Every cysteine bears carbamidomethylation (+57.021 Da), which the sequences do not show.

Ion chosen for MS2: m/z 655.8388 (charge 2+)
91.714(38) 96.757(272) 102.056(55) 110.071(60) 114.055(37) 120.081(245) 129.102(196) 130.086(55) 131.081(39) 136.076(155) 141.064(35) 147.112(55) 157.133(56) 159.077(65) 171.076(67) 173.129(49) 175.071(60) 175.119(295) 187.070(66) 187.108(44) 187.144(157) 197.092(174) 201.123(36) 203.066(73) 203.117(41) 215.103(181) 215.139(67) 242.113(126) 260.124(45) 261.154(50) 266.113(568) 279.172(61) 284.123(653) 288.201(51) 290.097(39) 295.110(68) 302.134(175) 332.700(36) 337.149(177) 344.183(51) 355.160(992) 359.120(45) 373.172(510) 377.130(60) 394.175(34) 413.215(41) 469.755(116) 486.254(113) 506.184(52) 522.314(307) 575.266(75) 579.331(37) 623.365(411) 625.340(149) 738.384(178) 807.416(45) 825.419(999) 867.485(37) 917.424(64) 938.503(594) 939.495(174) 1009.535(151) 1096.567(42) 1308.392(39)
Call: [Acetyl]-ATSAISDTPHLR (confidence 0.99)
PTMs: acetylation on the N-terminus
Formula: C55H91N17O20
Theoretical neutral mass: 1309.6626 Da
Error: +0.3 ppm
Cleavages seen: 10 of 11
Source protein: Galactose-1-phosphate uridylyltransferase (TRIADDRAFT_30823, B3S7Z6)
Precursor neutral mass: 1309.663 Da
Interpreted peaks:
* 110.071 = Imm-H
* 114.055 = b1
* 131.081 = int SA-CO
* 141.064 = int SA-H2O
* 159.077 = int SA
* 173.129 = int IS-CO
* 175.071 = int SD-CO
* 175.119 = y1
* 187.108 = a2
* 197.092 = b2-H2O
* 201.123 = int IS
* 203.066 = int SD
* 215.103 = b2
* 242.113 = int TSA-H2O
* 260.124 = int TSA
* 284.123 = b3-H2O
* 288.201 = y2
* 302.134 = b3
* 355.160 = b4-H2O
* 373.172 = b4
* 413.215 = y7 2+
* 469.755 = y8 2+
* 486.254 = b5
* 522.314 = y4
* 623.365 = y5
* 738.384 = y6
* 807.416 = y7-H2O
* 825.419 = y7
* 938.503 = y8
* 1009.535 = y9
* 1096.567 = y10

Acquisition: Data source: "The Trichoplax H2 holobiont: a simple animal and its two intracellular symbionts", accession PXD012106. Sample source (organism): Trichoplax sp. H2. Experimental condition: material: whole animals. Proteolytic enzyme: trypsin. Run on Q Exactive, fragmented with HCD.